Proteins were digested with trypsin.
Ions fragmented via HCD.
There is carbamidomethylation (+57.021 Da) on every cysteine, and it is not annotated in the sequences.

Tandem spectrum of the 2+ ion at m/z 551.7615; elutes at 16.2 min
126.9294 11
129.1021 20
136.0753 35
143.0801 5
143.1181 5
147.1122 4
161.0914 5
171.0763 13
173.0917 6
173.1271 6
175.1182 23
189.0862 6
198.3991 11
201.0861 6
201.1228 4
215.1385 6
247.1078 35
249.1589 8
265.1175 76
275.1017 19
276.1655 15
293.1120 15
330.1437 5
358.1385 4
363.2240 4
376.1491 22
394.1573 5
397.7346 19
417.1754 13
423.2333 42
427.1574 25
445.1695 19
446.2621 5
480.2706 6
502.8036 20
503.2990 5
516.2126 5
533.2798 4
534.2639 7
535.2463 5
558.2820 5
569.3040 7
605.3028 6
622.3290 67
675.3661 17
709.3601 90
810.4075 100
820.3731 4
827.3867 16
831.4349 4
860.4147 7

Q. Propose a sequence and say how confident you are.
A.
- EYTSAQFTR, 99%

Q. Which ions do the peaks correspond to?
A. immonium Y (136.0753), internal TS-CO (161.0914), internal TS-H2O (171.0763), y1 (175.1182), internal TS (189.0862), a2 (265.1175), b2-H2O (275.1017), y2 (276.1655), b2 (293.1120), b3-H2O (376.1491), b3 (394.1573), y3 (423.2333), y4-H2O (533.2798), y4-NH3 (534.2639), y5-NH3 (605.3028), y5 (622.3290), y6 (709.3601), y7 (810.4075)